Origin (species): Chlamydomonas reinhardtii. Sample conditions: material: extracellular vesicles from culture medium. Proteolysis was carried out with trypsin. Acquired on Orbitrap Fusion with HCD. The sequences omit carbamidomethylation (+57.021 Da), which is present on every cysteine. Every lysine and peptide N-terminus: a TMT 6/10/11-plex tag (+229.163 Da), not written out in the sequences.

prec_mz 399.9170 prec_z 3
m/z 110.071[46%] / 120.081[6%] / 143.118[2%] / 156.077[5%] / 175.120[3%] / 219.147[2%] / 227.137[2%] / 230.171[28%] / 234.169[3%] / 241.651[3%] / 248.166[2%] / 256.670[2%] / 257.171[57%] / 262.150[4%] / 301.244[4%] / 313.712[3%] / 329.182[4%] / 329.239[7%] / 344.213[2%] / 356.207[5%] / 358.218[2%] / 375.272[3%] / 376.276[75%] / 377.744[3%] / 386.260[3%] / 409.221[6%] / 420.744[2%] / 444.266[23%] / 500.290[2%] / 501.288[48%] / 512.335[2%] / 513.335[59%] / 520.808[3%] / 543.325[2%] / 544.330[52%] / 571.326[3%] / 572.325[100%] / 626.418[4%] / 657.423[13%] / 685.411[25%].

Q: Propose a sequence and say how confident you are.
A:
* VN[+0.9840]GAIHK	high

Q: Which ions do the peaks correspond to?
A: {"y1": 376.276, "y2": 513.335, "y2 2+": 257.171, "y3": 626.418, "y3 2+": 313.712, "y5 2+": 377.744, "b1": 329.239, "b2": 444.266, "b3": 501.288, "b4": 572.325, "b5": 685.411, "a1": 301.244, "a4": 544.330, "immonium H": 110.071, "tag ion": 230.171}

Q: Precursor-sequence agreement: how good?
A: +0.7 ppm, based on a calculated m/z of 399.9167.

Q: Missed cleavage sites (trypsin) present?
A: Missed sites: 0.

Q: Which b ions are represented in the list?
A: b1, b2, b3, b4 and b5.